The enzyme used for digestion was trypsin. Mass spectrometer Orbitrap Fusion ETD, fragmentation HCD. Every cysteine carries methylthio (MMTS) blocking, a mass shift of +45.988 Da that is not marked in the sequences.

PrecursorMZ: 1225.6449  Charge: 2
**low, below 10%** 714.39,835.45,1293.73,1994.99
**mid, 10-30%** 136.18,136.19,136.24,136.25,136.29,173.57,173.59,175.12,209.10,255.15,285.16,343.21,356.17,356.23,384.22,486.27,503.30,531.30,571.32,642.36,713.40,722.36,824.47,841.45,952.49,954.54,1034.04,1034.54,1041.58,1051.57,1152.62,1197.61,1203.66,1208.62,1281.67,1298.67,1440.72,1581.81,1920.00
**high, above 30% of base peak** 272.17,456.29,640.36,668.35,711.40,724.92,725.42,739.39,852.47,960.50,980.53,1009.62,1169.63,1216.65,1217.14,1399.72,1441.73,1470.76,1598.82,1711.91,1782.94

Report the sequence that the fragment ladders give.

The 2+ precursor ion, m/z 1225.6449, has neutral mass 2449.275 Da.

We read the y series from the C-terminus, starting from water plus a proton (19.018):
y1 175.12: +156.10 = R
y2 272.17: +97.05 = P
y3 343.21: +71.04 = A
y4 456.29: +113.08 = L/I
y5 571.32: +115.03 = D
y6 642.36: +71.04 = A
y7 713.40: +71.04 = A
y8 841.45: +128.05 = Q
y9 954.54: +113.09 = L/I
y10 1041.58: +87.04 = S
y11 1169.63: +128.05 = Q
y12 1298.67: +129.04 = E
y13 1399.72: +101.05 = T
y14 1470.76: +71.04 = A
y15 1598.82: +128.06 = Q
y16 1711.91: +113.09 = L/I
y17 1782.94: +71.03 = A
y18 1920.00: +137.06 = H
Step from the final y ion to the whole peptide (MH+): 530.28 = a gap of unknown composition

Start at 1.007 (a proton) and follow the b series from the N-terminus:
b? 285.16: +284.15 = perhaps Q + R (order unknown)
b? 384.22: +99.06 = V
b? 531.30: +147.08 = F
b? 668.35: +137.05 = H
b? 739.39: +71.04 = A
b? 852.47: +113.08 = L/I
b? 980.53: +128.06 = Q
b? 1051.57: +71.04 = A
b? 1152.62: +101.05 = T
b? 1281.67: +129.05 = E
b? 1994.99: +713.32 = a gap of unknown composition

These singly charged ions give only part of the sequence: [gap 284.15]VFHALQATEQSLQAADLAPR. Any L could be I.

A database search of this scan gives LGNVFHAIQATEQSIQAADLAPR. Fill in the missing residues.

284.15 Da is LGN, whose residues add up to 284.148.
Total: 2449.271 Da calculated, 2449.275 Da from the precursor.

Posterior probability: 99%
Ions assigned: 175.12 = y1 | 209.10 = int. HA | 255.15 = y2-NH3 | 272.17 = y2 | 285.16 = b3 | 343.21 = y3 | 356.17 = int. FHA | 356.23 = a4 | 384.22 = b4 | 456.29 = y4 | 503.30 = a5 | 531.30 = b5 | 571.32 = y5 | 640.36 = a6 | 642.36 = y6 | 668.35 = b6 | 711.40 = a7 | 713.40 = y7 | 722.36 = b7-NH3 | 739.39 = b7 | 835.45 = b8-NH3 | 841.45 = y8 | 852.47 = b8 | 954.54 = y9 | 960.50 = y18 2+ | 980.53 = b9 | 1034.04 = y19 2+ | 1034.54 = b10-NH3 | 1041.58 = y10 | 1051.57 = b10 | 1152.62 = b11 | 1169.63 = y11 | 1216.65 = precursor-H2O 2+ | 1217.14 = precursor-NH3 2+ | 1281.67 = b12 | 1298.67 = y12 | 1399.72 = y13 | 1470.76 = y14 | 1581.81 = y15-NH3 | 1598.82 = y15 | 1711.91 = y16 | 1782.94 = y17 | 1920.00 = y18 | 1994.99 = b19